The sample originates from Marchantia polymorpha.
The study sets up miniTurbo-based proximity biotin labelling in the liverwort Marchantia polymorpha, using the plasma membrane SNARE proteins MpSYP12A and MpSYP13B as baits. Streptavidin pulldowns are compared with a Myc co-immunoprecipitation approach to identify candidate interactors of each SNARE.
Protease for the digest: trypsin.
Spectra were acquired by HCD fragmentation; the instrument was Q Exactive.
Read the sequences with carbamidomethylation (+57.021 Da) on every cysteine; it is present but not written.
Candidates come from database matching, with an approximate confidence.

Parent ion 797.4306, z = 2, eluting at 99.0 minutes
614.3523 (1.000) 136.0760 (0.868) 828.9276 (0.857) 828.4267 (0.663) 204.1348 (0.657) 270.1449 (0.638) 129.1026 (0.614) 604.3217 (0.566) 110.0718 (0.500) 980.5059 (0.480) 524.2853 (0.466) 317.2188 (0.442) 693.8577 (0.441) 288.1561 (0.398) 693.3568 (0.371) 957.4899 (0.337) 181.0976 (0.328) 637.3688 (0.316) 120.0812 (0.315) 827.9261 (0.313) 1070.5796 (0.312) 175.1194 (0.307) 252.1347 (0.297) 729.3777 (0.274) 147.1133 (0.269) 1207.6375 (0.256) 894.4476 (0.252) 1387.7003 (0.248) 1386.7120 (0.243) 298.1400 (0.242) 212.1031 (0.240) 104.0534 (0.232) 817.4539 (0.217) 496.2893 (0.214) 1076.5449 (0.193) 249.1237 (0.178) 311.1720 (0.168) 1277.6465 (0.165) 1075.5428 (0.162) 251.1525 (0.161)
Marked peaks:
- 147.1133: y1 +K
- 204.1348: y2 +G
- 317.2188: y3 +I
- 614.3523: y6 +PAE
- 729.3777: y7 +D
- 957.4899: y9 +DI
- 1070.5796: y10 +I
- 1207.6375: y11 +H
- 604.3217: y11^2+
- 288.1561: b3 +SSI
- 524.2853: b5 +VH
- 637.3688: b6 +I
- 980.5059: b9 +DID
- 1277.6465: b12 +PAE
- 129.1026: y1-H2O
- 270.1449: b3-H2O
- 496.2893: a5
- 251.1525: int(HI)
- 298.1400: int(PAE)
- 110.0718: immonium H
Interpretation: SSIVHIDIDPAEIGK
Est. probability: 99%
Other contenders: none
Elemental formula: C70H116N18O24 | Bond coverage: 9 of 14 | Stretches of unproven order: S1-I3, D7-I8, P10-E12